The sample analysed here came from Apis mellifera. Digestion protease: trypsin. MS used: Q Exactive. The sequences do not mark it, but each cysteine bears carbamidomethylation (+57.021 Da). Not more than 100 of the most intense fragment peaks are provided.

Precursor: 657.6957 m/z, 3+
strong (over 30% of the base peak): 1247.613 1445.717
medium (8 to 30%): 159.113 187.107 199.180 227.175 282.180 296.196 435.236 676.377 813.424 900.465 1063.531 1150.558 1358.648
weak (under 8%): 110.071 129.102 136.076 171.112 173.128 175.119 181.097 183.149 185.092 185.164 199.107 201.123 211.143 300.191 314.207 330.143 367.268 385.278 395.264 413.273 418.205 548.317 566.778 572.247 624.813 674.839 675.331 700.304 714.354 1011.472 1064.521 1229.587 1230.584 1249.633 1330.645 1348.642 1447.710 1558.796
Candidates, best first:
  ILSVIPTPSYSHQIPYR [0.99]
Mods: none | Elemental formula: C92H143N23O25 | Theoretical neutral mass: 1970.0625 Da | Mass error: +1.4 ppm | Backbone bonds with an ion: 14 of 16 | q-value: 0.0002 | Species: Apis mellifera | Observed mass: 1970.065 Da | Residues the ladder does not order: P15-Y16
Peak assignments: 110.071 = H immonium | 136.076 = Y immonium | 159.113 = internal SV-CO | 171.112 = internal PT-CO | 173.128 = internal LS-CO | 175.119 = y1 | 181.097 = internal PT-H2O | 183.149 = internal IP-CO | 185.092 = internal PS | 187.107 = internal SV | 199.107 = internal PT | 199.180 = a2 | 201.123 = internal LS | 211.143 = internal IP | 227.175 = b2 | 282.180 = internal LSV-H2O | 296.196 = b3-H2O | 300.191 = internal LSV | 314.207 = b3 | 385.278 = a4 | 395.264 = b4-H2O | 413.273 = b4 | 418.205 = y3-NH3 | 435.236 = y3 | 548.317 = y4 | 566.778 = y9-H2O++ | 572.247 = internal PSYSH | 674.839 = y11++ | 676.377 = y5 | 700.304 = internal PSYSHQ | 714.354 = y12-H2O++ | 813.424 = y6 | 900.465 = y7 | 1063.531 = y8 | 1150.558 = y9 | 1229.587 = y10-H2O | 1230.584 = y10-NH3 | 1247.613 = y10 | 1330.645 = y11-H2O | 1348.642 = y11 | 1445.717 = y12 | 1558.796 = y13